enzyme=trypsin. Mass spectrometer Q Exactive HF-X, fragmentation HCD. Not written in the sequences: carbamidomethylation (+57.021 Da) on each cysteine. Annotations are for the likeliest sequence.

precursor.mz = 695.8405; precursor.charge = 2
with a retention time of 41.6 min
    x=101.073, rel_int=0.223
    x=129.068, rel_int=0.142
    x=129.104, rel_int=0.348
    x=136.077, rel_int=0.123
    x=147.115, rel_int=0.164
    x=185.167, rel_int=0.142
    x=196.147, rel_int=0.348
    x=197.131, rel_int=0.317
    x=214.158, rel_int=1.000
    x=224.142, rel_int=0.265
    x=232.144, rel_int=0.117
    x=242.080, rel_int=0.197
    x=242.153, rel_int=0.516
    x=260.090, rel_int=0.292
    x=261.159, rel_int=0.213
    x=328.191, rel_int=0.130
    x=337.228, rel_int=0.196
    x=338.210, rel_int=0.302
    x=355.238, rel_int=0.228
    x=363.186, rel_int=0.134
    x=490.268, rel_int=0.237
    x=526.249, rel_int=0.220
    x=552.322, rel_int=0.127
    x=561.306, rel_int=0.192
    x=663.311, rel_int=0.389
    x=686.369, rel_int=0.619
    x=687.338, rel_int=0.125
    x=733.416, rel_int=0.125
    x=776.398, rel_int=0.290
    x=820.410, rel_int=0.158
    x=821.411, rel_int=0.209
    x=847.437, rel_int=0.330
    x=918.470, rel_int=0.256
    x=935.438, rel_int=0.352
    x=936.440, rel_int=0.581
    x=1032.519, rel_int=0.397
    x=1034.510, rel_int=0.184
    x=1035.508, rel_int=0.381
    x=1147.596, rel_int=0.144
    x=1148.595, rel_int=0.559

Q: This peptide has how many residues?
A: Its length is 13 residues.

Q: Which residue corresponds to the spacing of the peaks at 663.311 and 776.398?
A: With a residue mass of 113.084, leucine or isoleucine (L/I) matches the gap of 113.087.

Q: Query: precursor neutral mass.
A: The neutral mass is 1389.666 Da, from (m/z − 1.00728) × 2.

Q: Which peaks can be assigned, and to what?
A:
mz,ion
232.144,y2 +GR
363.186,y3 +M
526.249,y4 +Y
663.311,y5 +H
776.398,y6 +L
847.437,y7 +A
918.470,y8 +A
1032.519,y9 +N
260.090,b3 +GSD
242.080,b3-H2O
136.077,imm Y

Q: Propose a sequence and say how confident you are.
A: GSDVNAALHYMGR
Probability correct: 99%
Alternative assignments: none in contention
Likely also present: QILVDMQATQNK/2 at m/z 694.88, with y1 147.115, b2 242.153, y2 261.159, b3 355.238, y4 490.268, y5 561.306, y7 820.410, y8 935.438, y9 1034.510, y10 1147.596